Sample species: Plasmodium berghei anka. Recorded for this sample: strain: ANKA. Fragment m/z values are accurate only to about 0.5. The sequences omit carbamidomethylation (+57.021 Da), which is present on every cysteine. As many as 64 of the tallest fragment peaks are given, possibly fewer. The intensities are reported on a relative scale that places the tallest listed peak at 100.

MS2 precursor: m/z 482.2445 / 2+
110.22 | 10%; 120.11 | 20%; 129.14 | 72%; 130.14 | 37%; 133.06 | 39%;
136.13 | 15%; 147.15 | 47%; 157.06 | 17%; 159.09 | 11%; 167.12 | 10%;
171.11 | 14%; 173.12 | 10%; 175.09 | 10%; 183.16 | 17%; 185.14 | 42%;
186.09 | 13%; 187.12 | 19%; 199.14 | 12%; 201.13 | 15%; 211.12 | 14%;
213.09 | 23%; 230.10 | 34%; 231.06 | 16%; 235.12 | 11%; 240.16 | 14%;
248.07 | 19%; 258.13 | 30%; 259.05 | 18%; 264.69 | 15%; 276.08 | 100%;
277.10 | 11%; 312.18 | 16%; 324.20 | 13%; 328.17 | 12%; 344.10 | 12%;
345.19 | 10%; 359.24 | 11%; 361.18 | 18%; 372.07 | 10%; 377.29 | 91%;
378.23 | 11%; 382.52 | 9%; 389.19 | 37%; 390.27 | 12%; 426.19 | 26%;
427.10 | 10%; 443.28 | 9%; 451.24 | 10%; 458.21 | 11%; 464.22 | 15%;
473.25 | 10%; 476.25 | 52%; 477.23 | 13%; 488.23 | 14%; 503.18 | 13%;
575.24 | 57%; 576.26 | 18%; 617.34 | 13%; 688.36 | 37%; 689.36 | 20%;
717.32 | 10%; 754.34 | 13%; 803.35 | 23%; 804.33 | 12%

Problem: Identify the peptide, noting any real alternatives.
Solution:
* CDIVVTEK (prob. 99%)

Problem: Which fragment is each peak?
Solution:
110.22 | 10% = ?; 120.11 | 20% = ?; 129.14 | 72% = y(1)-H2O; 130.14 | 37% = ?; 133.06 | 39% = a(1);
136.13 | 15% = ?; 147.15 | 47% = y(1); 157.06 | 17% = ?; 159.09 | 11% = ?; 167.12 | 10% = ?;
171.11 | 14% = ?; 173.12 | 10% = ?; 175.09 | 10% = ?; 183.16 | 17% = ?; 185.14 | 42% = ?;
186.09 | 13% = ?; 187.12 | 19% = ?; 199.14 | 12% = ?; 201.13 | 15% = ?; 211.12 | 14% = ?;
213.09 | 23% = ?; 230.10 | 34% = ?; 231.06 | 16% = ?; 235.12 | 11% = ?; 240.16 | 14% = ?;
248.07 | 19% = a(2); 258.13 | 30% = b(2)-H2O or y(2)-H2O; 259.05 | 18% = ?; 264.69 | 15% = ?; 276.08 | 100% = b(2) or y(2);
277.10 | 11% = ?; 312.18 | 16% = ?; 324.20 | 13% = ?; 328.17 | 12% = ?; 344.10 | 12% = ?;
345.19 | 10% = ?; 359.24 | 11% = ?; 361.18 | 18% = a(3); 372.07 | 10% = ?; 377.29 | 91% = y(3);
378.23 | 11% = y(3) iso1; 382.52 | 9% = ?; 389.19 | 37% = b(3); 390.27 | 12% = b(3) iso1; 426.19 | 26% = ?;
427.10 | 10% = ?; 443.28 | 9% = ?; 451.24 | 10% = ?; 458.21 | 11% = ?; 464.22 | 15% = ?;
473.25 | 10% = p-H2O^2; 476.25 | 52% = y(4); 477.23 | 13% = y(4) iso1; 488.23 | 14% = b(4); 503.18 | 13% = ?;
575.24 | 57% = y(5); 576.26 | 18% = y(5) iso1; 617.34 | 13% = ?; 688.36 | 37% = y(6) or b(6); 689.36 | 20% = ?;
717.32 | 10% = ?; 754.34 | 13% = ?; 803.35 | 23% = y(7); 804.33 | 12% = y(7) iso1

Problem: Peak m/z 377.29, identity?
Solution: m/z 377.29 represents y(3), namely the last 3 residues (TEK), charge 1+.